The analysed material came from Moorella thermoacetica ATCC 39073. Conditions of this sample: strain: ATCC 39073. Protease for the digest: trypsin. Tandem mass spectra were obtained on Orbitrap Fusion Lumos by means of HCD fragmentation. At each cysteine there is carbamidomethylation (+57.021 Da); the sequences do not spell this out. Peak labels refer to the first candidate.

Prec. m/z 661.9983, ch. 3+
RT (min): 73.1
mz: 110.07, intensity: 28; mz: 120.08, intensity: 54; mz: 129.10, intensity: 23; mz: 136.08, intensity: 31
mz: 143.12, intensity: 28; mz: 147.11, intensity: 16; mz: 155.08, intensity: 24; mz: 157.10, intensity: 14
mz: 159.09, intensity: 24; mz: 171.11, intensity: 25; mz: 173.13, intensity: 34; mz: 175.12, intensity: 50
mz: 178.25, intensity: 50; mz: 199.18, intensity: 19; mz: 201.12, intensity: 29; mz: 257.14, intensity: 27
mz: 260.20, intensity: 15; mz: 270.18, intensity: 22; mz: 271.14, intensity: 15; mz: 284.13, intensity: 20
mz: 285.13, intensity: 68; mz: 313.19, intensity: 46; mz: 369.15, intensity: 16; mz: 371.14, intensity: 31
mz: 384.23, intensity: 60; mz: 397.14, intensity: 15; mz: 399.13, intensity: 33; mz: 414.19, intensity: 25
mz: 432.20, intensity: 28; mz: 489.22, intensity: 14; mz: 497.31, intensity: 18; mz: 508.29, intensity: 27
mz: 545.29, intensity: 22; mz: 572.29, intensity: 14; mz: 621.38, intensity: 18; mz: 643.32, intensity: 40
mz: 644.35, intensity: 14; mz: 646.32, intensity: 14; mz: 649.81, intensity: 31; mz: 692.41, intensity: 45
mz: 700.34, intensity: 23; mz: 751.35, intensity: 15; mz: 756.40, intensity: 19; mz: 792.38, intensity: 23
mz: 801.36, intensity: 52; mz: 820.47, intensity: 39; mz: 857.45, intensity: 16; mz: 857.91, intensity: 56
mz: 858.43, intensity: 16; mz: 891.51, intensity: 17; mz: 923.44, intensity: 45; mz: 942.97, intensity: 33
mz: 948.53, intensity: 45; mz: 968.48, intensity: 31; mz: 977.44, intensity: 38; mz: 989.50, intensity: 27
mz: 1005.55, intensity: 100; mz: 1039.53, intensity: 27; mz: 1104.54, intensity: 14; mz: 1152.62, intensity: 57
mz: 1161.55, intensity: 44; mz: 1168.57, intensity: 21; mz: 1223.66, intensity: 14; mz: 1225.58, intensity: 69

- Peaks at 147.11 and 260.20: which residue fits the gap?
  With a residue mass of 113.08, leucine or isoleucine (L/I) matches the gap of 113.09.

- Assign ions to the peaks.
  {"110.07": "imm H", "129.10": "a2", "147.11": "y1", "157.10": "b2", "159.09": "imm W", "260.20": "y2", "270.18": "b3", "313.19": "internal QAL", "649.81": "y12²⁺", "700.34": "y13²⁺", "756.40": "y6-H2O", "801.36": "y15²⁺", "857.91": "y16²⁺", "942.97": "y18²⁺", "989.50": "y9", "1104.54": "y10", "1161.55": "y11"}

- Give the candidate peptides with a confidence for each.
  {"VGIISDTHGDGSAWEQALK": "99%"}

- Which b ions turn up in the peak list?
  b2 and b3.

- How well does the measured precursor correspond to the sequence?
  A theoretical m/z of 661.9972 puts the error at +1.7 ppm.

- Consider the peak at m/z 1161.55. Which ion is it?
  m/z 1161.55 is due to y11, that is, the last 11 residues (GDGSAWEQALK), charge 1+.